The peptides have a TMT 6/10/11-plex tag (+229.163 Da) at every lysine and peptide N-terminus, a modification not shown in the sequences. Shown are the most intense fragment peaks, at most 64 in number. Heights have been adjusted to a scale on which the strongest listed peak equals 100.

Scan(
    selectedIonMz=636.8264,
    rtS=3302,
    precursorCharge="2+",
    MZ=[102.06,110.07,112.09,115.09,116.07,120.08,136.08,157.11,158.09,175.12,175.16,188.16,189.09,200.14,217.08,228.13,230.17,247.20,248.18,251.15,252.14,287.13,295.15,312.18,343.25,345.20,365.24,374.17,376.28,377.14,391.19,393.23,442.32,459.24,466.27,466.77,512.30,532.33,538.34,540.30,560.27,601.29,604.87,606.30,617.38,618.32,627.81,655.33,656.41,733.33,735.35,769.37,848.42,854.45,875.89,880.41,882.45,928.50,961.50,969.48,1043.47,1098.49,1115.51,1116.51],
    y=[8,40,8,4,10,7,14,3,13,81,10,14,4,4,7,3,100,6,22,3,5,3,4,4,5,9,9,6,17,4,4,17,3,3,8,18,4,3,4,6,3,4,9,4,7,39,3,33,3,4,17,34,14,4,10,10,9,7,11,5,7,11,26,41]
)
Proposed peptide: YFDNISER
Reliability: 0.99
Molecular formula: C54[13C]4H86N13[15N]O18
Calculated mass: 1271.6349 Da
Error: +2.6 ppm
Explained intensity: 52%
Bond coverage: 7 of 7
Protein: Mediator of RNA polymerase II transcription subunit 4, putative (PF3D7_1465200, Q8IKI6)
Location: 124-131
Order not fixed by the main ion series: none
What each peak is:
mz,ion
175.12,y1
391.19,y3
618.32,y5
880.41,y7
393.23,b1
540.30,b2
655.33,b3
769.37,b4
882.45,b5
969.48,b6
157.11,y1-H2O
158.09,y1-NH3
287.13,y2-NH3
374.17,y3-NH3
601.29,y5-NH3
365.24,a1
512.30,a2
627.81,p-H2O++
377.14,internal-FDN
102.06,Imm-E
112.09,Imm-R-NH3
120.08,Imm-F
136.08,Imm-Y
230.17,cleaved tag

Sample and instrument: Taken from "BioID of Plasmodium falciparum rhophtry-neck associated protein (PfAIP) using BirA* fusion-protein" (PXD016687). The sample was prepared from Plasmodium falciparum. The sample: material: schizont-infected erythrocytes; genotype: PfAIP-2xFKBP-GFP with mCherry-FRB-BirA* ligase; extract: streptavidin enrichment of biotinylated proteins; method: TMT labelling, nanoLC-MS/MS Q Exactive Plus, positive DDA; mixed samples: rapalog-treated and untreated. Proteolysis was carried out with trypsin.